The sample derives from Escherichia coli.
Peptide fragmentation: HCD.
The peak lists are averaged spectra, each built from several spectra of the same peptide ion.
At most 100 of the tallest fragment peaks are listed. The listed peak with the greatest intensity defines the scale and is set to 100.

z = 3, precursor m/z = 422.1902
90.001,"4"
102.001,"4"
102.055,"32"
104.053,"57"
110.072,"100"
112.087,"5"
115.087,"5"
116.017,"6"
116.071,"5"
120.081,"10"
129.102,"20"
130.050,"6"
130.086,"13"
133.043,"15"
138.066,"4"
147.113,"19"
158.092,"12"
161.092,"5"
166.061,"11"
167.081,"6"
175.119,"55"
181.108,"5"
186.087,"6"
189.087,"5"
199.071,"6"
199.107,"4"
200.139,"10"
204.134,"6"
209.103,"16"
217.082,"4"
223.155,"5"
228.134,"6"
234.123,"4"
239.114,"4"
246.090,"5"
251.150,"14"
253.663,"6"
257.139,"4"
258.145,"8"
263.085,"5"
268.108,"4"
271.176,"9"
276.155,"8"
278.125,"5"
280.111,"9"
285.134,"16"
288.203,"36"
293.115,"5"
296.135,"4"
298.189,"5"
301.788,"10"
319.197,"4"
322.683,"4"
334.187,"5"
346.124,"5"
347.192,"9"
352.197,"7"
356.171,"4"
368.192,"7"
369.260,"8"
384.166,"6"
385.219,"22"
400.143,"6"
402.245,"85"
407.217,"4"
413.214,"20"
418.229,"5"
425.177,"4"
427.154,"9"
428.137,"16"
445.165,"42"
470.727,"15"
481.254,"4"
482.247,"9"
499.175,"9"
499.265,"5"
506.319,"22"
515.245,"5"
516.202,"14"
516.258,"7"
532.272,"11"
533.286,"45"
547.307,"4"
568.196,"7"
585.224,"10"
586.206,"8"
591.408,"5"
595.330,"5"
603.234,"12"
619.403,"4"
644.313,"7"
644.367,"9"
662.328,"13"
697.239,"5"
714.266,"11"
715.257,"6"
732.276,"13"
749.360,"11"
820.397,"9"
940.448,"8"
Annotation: 175.12 -> y1, 288.20 -> y2, 402.25 -> y3, 533.29 -> y4, 662.33 -> y5, 749.36 -> y6, 820.40 -> y7, 445.17 -> b3, 516.20 -> b4, 603.23 -> b5, 732.28 -> b6, 158.09 -> y1-NH3, 271.18 -> y2-NH3, 385.22 -> y3-NH3, 516.26 -> y4-NH3, 644.31 -> y5-H2O, 427.15 -> b3-H2O, 585.22 -> b5-H2O, 293.12 -> b5-H2O^2, 714.27 -> b6-H2O, 133.04 -> a1, 280.11 -> a2, 181.11 -> internal HA-CO, 189.09 -> internal SE-CO, 199.07 -> internal SE-H2O, 200.14 -> internal NL-CO, 209.10 -> internal HA, 217.08 -> internal SE, 228.13 -> internal NL, 246.09 -> internal MN, 257.14 -> internal FH-CO, 278.13 -> internal HAS-H2O, 285.13 -> internal FH, 296.14 -> internal HAS, 356.17 -> internal FHA, 425.18 -> internal HASE, 102.06 -> immonium E, 104.05 -> immonium M, 110.07 -> immonium H, 112.09 -> immonium R-NH3, 120.08 -> immonium F, 715.26 -> b6-H2O M+1
Suggested sequence: C(cam)FHASEMNLR, very high
Modified residues: carbamidomethylation on C1 | Elemental formula: C52H81N17O16S2 | Bond coverage: 7 of 9 | Residues the ladder does not order: C1-H3